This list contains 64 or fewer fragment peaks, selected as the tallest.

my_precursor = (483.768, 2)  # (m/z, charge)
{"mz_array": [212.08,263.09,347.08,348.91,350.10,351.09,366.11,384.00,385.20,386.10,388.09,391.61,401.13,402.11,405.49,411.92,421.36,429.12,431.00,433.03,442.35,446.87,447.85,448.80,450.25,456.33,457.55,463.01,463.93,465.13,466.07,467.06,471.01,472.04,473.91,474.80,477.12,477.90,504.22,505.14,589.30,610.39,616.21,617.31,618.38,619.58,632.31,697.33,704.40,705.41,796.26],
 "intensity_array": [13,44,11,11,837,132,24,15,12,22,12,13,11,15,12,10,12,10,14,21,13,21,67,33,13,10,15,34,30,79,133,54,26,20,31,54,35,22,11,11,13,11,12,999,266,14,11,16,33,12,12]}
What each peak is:
263.09	y2 +PF
350.10	y3 +S
617.31	b6
704.40	b7 +S
474.80	parent-H2O(2+)
351.09	y3 iso1
618.38	b6 iso1
705.41	b7 iso1
Peptide matches:
1. AVVYALSPF [99%]
Modified residues: none
Theoretical neutral mass: 965.5222 Da
Share of listed intensity explained: 71%
Cleavages seen: 2 of 8

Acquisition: Protein digestion was performed with trypsin. Fragment ions were generated by CID. Fragments were measured at unit resolution, so match them within 0.5 m/z.